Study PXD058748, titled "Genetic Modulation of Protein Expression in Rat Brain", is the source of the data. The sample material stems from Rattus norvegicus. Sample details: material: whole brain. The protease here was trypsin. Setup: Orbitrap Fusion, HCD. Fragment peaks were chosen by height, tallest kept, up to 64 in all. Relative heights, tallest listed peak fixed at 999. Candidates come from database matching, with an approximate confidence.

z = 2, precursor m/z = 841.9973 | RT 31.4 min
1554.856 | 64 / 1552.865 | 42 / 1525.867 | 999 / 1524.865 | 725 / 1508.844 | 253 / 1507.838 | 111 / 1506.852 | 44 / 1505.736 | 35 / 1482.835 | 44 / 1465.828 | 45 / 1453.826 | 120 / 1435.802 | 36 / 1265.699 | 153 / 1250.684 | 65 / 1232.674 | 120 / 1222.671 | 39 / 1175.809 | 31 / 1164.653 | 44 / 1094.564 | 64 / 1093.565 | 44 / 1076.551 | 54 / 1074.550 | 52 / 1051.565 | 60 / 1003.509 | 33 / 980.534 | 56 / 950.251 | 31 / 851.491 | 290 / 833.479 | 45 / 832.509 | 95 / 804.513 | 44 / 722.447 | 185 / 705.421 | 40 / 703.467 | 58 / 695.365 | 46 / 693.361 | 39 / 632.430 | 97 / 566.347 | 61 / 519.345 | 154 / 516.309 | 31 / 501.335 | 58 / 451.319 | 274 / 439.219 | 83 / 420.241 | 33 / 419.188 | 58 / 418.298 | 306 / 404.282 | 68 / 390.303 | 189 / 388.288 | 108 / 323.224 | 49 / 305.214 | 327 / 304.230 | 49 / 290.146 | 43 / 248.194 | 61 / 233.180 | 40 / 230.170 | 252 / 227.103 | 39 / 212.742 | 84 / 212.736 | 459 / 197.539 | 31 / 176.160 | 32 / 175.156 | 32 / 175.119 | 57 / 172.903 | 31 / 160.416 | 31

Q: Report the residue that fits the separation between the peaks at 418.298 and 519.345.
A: That is a gap of 101.047, so it matches threonine (T) (residue mass 101.048).

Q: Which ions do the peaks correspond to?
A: 451.319 = y1 +K(+304.21); 566.347 = y2 +D; 722.447 = y3 +R; 851.491 = y4 +E; 980.534 = y5 +E; 1051.565 = y6 +A; 1164.653 = y7 +I; 1265.699 = y8 +T; 418.298 = b1 +(+304.21)-L; 519.345 = b2 +T; 632.430 = b3 +I; 703.467 = b4 +A; 832.509 = b5 +E; 1232.674 = b8 +ERD; 705.421 = y3-17; 501.335 = b2-18; 390.303 = a1; 804.513 = a5; 833.479 = p-17(2+); 305.214 = intact tag

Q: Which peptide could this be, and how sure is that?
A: (+304.21)-LTIAEERDK(+304.21)
Confidence: 99%

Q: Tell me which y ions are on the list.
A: y1, y2, y3, y4, y5, y6, y7 and y8.